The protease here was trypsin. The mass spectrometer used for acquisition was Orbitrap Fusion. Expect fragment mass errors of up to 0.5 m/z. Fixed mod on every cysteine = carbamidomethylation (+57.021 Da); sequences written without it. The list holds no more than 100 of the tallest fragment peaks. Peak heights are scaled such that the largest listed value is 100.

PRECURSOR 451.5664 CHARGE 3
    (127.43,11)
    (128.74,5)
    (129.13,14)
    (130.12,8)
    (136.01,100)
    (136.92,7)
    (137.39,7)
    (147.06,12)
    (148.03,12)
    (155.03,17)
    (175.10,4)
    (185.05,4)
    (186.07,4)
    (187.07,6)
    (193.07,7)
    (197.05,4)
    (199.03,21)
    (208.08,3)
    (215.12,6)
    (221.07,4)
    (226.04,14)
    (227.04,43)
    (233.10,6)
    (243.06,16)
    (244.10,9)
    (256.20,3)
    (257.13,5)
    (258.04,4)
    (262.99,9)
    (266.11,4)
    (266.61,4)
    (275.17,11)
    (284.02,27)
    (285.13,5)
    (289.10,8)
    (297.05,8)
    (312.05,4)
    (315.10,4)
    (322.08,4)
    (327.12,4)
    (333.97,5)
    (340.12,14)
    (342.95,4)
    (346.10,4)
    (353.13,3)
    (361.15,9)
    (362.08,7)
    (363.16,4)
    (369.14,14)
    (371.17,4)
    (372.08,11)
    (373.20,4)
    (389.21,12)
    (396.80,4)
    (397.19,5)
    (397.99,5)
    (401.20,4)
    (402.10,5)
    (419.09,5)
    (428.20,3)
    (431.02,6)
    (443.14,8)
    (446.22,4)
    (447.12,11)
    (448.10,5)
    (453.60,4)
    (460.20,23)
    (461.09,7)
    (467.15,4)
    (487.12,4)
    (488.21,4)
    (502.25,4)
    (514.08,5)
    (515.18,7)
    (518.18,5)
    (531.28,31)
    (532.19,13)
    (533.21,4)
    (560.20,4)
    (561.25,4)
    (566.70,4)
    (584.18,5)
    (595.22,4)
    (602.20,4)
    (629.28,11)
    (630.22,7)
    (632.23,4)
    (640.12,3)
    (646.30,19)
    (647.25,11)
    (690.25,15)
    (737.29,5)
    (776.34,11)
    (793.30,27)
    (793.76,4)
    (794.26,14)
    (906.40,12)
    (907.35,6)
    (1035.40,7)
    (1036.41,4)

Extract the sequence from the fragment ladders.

Charge 3+ and m/z 451.5664 put the neutral mass of the precursor at 1351.677 Da.

For the y series, read from the C-terminus and start from water plus a proton (19.018):
y1 147.06: +128.04 = K/Q
y2 275.17: +128.11 = K/Q
y3 389.21: +114.04 = N
y4 460.20: +70.99 = A
y5 531.28: +71.08 = A
y6 646.30: +115.02 = D
y7 793.30: +147.00 = F
y8 906.40: +113.10 = L/I
What is left from the last y ion to MH+: 446.28 = residues not identified by this step

The b series goes from the N-terminus, and its starting value is a proton (1.007):
b2 221.07: +220.06 = a gap that may be G + Y (this step gives no order)
b4 447.12: +226.05 = a gap that may be E + P, or L/I + L/I (this step gives no order)
b5 560.20: +113.08 = L/I

Putting the steps together: {220.06}{226.05}LFDAAN(K/Q)(K/Q). This is not a full sequence. I and L are not distinguished.

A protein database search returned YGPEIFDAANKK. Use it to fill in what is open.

The gap of 220.06 is YG, calculated 220.085.
The gap of 226.05 is PE, calculated 226.095.
Total: 1351.677 Da calculated, 1351.677 Da from the precursor.

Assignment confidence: 0.99
Assigned peaks: imm(Y) = 136.01; y5 = 531.28; y7 = 793.30; y4 = 460.20; y6 = 646.30; y5 isotope = 532.19; y8 = 906.40; y1 = 147.06; y3 = 389.21; y7-NH3 = 776.34; b4 = 447.12; y6-NH3 = 629.28; y2 = 275.17; y4 isotope = 461.09; a2 = 193.07; y8 isotope = 907.35; b2 = 221.07; b5 = 560.20; y3-H2O = 371.17